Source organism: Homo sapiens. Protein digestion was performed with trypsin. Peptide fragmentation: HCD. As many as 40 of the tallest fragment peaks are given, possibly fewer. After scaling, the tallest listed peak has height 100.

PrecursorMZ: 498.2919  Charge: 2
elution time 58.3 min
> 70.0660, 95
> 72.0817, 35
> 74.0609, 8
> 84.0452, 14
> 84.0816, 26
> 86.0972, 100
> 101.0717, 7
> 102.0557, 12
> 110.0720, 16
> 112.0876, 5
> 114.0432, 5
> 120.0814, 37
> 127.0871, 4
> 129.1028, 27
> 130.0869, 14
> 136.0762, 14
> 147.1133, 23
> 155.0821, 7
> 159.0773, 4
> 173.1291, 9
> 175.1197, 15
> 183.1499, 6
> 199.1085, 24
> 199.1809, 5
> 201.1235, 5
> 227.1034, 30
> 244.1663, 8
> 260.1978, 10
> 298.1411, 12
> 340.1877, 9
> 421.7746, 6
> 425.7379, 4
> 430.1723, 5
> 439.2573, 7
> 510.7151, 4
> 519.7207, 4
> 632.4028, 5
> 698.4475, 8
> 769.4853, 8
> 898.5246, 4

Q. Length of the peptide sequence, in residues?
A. Its length is 9 residues.

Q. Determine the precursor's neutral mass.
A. 994.569 Da, i.e. (m/z − 1.00728) × 2.

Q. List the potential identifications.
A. PEAPELVLK
Confidence: 0.99

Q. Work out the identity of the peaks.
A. 147.1133: y1; 260.1978: y2; 698.4475: y6; 769.4853: y7; 898.5246: y8; 227.1034: b2; 298.1411: b3; 129.1028: y1-H2O; 130.0869: y1-NH3; 199.1085: a2; 340.1877: PEL internal; 439.2573: PELV internal; 70.0660: imm. P; 72.0817: imm. V; 84.0452: imm. E-H2O; 84.0816: imm. K-NH3; 86.0972: imm. L/I; 102.0557: imm. E